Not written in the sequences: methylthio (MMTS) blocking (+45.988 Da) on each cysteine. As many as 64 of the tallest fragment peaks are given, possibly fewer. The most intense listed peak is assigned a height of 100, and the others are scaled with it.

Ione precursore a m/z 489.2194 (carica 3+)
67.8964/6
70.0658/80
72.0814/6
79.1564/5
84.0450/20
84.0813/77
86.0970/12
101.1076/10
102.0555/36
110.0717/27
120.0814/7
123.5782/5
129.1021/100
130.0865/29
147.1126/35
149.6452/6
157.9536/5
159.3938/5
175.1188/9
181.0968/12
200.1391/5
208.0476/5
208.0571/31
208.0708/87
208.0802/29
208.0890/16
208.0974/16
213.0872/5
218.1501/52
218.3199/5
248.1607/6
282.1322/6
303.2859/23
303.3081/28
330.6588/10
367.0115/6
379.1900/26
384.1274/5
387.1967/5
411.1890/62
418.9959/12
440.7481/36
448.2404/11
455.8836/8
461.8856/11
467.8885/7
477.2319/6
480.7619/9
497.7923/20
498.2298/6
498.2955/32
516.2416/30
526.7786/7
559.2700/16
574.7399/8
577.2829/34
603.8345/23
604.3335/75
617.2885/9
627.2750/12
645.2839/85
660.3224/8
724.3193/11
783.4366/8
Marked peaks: 129.1021 y1-H2O, 645.2839 b5, 70.0658 Imm-P, 84.0813 Imm-K-NH3, 411.1890 y7(2+), 218.1501 y2, 102.0555 a1, 147.1126 y1, 577.2829 y5, 516.2416 b4, 130.0865 y1-NH3, 379.1900 y7-CH4SO(2+), 84.0450 Imm-E-H2O, 559.2700 y5-H2O, 627.2750 b5-H2O, 448.2404 y4, 724.3193 y6, 101.1076 Imm-K, 617.2885 a5, 660.3224 y6-CH4SO, 467.8885 p-CH4SO(3+), 498.2298 b4-H2O, 200.1391 y2-H2O, 387.1967 b3
Rank 1: ERTEEPM[+15.9949]ETEAK
Chance of being right: 99%
Modified residues: oxidation on M7
Formula: C58H96N16O26S
Share of listed intensity explained: 55%
Cleavages seen: 8 of 11
Source protein: Chromodomain-helicase-DNA-binding protein 4 (Chd4, Q6PDQ2)
Position in protein: 1628-1639
Protein's organism: Mus musculus
Measured neutral mass: 1464.636 Da
Residues the ladder does not order: E1-T3, T9-E10

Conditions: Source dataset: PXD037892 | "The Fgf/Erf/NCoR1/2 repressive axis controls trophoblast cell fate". The sample material stems from Mus musculus. Experimental condition: strain: TSGFP trophoblast stem cell line; material: trophoblast stem cells; genotype: Tbl1x-3xFlag overexpression; treatment: PD0325901; dose: 3 µM; extract: anti-FLAG co-immunoprecipitation of nuclear extract, on-bead digest; method: Q Exactive HF. Protein cleavage by trypsin. Tandem mass spectra were obtained by HCD.